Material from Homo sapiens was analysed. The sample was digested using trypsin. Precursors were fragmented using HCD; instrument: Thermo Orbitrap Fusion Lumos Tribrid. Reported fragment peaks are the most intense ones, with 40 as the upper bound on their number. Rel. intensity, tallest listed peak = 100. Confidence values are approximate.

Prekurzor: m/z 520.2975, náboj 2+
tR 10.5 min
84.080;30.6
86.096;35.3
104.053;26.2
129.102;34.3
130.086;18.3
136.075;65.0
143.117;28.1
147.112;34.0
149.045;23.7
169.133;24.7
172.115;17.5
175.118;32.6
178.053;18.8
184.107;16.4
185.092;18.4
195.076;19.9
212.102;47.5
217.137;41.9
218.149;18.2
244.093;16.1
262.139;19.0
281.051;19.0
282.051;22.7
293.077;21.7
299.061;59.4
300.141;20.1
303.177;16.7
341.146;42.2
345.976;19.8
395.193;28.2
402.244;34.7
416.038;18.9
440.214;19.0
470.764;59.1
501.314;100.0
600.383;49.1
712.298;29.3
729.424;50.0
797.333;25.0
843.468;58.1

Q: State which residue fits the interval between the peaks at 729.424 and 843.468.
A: The peaks are 114.044 apart, matching asparagine (N) with residue mass 114.043.

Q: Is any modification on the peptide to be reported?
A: No.

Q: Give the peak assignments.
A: 169.133 [a2] | 175.118 [y1] | 303.177 [y2] | 341.146 [internal PNE] | 402.244 [y3] | 440.214 [b4] | 470.764 [y8++] | 501.314 [y4] | 600.383 [y5] | 729.424 [y6] | 843.468 [y7]

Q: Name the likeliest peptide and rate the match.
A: VPNEVVVQR
Estimated confidence: almost certain

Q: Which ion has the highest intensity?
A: The signal at m/z 501.314 corresponds to y4, namely the last 4 residues (VVQR), charge 1+.

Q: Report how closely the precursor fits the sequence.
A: The calculated value is m/z 520.2984, and the resulting error is -1.7 ppm.